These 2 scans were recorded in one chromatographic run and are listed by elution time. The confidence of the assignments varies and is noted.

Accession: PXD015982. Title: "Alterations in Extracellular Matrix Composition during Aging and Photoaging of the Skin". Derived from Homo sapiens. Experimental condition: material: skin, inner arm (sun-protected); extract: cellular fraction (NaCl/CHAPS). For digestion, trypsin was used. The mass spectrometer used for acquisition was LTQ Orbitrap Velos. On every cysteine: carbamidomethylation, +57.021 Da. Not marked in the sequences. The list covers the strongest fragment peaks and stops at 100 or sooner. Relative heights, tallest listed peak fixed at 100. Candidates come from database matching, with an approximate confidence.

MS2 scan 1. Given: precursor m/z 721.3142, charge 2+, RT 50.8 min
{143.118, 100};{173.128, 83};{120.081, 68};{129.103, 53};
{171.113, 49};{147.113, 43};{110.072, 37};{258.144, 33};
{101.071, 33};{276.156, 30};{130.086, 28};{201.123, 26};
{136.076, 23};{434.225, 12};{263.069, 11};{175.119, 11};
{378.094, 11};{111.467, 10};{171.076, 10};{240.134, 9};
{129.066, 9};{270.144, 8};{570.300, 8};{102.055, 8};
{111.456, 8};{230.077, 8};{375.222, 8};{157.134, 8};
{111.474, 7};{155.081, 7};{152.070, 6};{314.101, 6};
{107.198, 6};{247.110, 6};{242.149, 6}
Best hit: none found

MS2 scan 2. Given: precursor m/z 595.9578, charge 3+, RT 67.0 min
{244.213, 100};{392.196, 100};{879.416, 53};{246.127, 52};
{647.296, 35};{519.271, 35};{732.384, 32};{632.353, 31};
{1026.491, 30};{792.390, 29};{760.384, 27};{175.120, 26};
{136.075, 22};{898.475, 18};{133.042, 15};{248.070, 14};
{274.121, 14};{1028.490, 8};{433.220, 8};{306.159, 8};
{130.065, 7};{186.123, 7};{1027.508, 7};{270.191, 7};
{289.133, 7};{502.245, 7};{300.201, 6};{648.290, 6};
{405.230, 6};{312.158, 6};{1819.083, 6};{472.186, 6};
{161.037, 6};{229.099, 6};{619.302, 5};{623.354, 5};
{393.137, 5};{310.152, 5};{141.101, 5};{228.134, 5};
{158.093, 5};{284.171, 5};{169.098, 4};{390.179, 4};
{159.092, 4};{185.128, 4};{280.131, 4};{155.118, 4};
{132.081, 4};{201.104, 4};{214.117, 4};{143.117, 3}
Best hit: unidentified